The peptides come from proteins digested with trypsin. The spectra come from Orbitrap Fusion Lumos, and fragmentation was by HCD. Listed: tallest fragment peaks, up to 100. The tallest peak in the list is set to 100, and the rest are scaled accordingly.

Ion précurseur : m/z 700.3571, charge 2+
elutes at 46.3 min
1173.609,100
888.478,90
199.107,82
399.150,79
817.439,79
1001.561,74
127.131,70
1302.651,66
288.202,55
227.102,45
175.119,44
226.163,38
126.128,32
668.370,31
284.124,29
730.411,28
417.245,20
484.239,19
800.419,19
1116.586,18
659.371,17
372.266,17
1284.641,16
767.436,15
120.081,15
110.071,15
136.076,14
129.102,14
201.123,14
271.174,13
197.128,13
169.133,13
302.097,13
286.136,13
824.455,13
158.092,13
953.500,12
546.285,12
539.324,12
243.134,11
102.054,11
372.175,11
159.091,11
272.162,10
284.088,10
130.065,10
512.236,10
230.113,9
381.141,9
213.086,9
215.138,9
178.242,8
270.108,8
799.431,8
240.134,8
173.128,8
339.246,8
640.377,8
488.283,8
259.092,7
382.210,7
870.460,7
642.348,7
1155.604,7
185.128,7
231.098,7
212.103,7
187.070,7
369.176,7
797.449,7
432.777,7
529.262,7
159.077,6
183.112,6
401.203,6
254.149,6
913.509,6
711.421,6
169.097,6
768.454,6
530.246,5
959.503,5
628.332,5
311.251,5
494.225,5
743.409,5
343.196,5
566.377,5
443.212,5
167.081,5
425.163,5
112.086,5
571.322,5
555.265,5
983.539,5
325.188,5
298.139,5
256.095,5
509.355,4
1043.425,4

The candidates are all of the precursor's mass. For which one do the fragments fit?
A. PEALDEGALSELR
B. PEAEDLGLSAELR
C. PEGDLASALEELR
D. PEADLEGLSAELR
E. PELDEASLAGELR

Select C (PEGDLASALEELR). Series b and y, matched ions: 7 for A, 8 for B, 16 for C, 8 for D and 6 for E.

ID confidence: confident
Marked peaks: 1173.609 -> y11 | 888.478 -> y8 | 199.107 -> a2 | 399.150 -> b4 | 817.439 -> y7 | 1001.561 -> y9 | 1302.651 -> y12 | 288.202 -> y2 | 227.102 -> b2 | 175.119 -> y1 | 284.124 -> b3 | 730.411 -> y6 | 417.245 -> y3 | 484.239 -> a5 | 800.419 -> y7-NH3 | 1116.586 -> y10 | 659.371 -> y5 | 1284.641 -> y12-H2O | 271.174 -> y2-NH3 | 302.097 -> internal EGD | 158.092 -> y1-NH3 | 546.285 -> y4 | 243.134 -> internal LE | 102.054 -> immonium E | 372.175 -> internal LEE | 272.162 -> internal LAS | 284.088 -> internal EGD-H2O | 512.236 -> b5 | 230.113 -> internal ASA | 381.141 -> b4-H2O | 215.138 -> internal LE-CO | 799.431 -> y7-H2O | 259.092 -> internal EE | 870.460 -> y8-H2O | 642.348 -> y5-NH3 | 1155.604 -> y11-H2O | 185.128 -> internal LA | 231.098 -> internal EE-CO | 212.103 -> internal ASA-H2O | 187.070 -> internal EG | 529.262 -> y4-NH3 | 159.077 -> internal AS | 401.203 -> internal SALE | 254.149 -> internal LAS-H2O | 494.225 -> b5-H2O | 343.196 -> internal LASA | 443.212 -> internal ALEE | 112.086 -> immonium R-NH3